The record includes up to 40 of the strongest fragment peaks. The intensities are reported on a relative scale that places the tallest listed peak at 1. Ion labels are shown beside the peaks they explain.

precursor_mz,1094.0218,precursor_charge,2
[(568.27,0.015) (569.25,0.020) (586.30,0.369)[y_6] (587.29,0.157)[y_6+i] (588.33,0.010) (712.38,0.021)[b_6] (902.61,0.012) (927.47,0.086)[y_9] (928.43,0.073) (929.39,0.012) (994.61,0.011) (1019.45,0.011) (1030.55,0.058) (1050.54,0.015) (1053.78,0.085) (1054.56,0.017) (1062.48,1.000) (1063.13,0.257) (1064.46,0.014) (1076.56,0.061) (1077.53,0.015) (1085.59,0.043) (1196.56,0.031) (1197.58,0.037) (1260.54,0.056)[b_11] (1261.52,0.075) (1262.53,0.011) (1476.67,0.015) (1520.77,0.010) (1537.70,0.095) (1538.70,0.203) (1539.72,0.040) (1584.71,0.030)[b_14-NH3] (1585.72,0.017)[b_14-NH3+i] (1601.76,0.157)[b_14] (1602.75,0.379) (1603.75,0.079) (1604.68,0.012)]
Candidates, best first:
1. RIPSEEASQM(+15.99)DLLDGPGAER, probability 0.60
Measured neutral mass: 2186.029 Da

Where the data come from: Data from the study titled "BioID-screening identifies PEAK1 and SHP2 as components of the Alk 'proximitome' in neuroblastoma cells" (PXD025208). Species: Homo sapiens. Recorded for this sample: strain: neuroblastoma cell line expressing inducible ALK-BirA*; material: cells; extract: streptavidin pull-down of biotinylated proteins. Peptides were generated by digestion with trypsin. These are CID spectra acquired on Orbitrap Fusion Lumos. Fragment tolerance: 0.5 m/z.